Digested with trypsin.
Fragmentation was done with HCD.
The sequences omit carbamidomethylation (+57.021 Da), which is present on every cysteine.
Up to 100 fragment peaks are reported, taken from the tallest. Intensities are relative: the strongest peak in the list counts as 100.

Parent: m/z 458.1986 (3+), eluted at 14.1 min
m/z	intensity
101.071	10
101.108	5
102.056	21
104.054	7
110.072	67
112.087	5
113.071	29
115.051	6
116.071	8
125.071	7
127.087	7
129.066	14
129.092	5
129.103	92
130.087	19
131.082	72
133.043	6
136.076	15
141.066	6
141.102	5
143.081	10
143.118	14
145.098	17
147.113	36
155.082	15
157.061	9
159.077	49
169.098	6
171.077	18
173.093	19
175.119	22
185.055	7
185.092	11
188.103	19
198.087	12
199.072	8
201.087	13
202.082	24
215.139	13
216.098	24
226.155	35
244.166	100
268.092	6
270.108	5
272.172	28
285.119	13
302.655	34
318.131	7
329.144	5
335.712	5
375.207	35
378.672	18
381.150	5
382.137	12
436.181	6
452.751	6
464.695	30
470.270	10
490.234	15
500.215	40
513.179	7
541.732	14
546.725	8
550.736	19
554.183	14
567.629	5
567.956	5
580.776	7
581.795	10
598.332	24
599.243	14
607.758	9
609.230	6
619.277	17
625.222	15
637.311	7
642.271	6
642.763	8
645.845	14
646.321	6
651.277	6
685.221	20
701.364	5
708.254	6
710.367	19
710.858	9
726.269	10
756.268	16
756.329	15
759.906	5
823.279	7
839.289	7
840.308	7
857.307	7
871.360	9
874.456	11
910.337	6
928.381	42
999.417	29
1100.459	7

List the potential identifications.
ASNTAGDHEDMPK (99%)

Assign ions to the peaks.
147.11 [y1], 244.17 [y2], 375.21 [y3], 188.10 [y3^2], 490.23 [y4], 619.28 [y5], 756.33 [y6], 378.67 [y6^2], 871.36 [y7], 436.18 [y7^2], 928.38 [y8], 464.70 [y8^2], 999.42 [y9], 500.22 [y9^2], 1100.46 [y10], 550.74 [y10^2], 607.76 [y11^2], 651.28 [y12^2], 159.08 [b2], 129.10 [y1-H2O], 130.09 [y1-NH3], 226.16 [y2-H2O], 541.73 [y10-H2O^2], 642.27 [y12-H2O^2], 642.76 [y12-NH3^2], 141.07 [b2-H2O], 599.24 [b7-H2O], 131.08 [a2], 101.07 [AG-CO internal], 129.07 [AG internal], 145.10 [TA-CO internal], 155.08 [TA-H2O internal], 173.09 [TA internal], 198.09 [NT-H2O internal], 202.08 [SN internal], 216.10 [NT internal], 381.15 [AGDH internal], 382.14 [DHE internal], 513.18 [HEDM internal], 101.11 [K immonium], 102.06 [E immonium], 104.05 [M immonium], 110.07 [H immonium]

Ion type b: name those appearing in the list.
b2.

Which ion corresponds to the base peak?
m/z 244.166 is assigned as y2, that is, the last 2 residues (PK), charge 1+.

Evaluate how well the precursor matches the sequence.
Expected m/z 458.1981; deviation +1.1 ppm.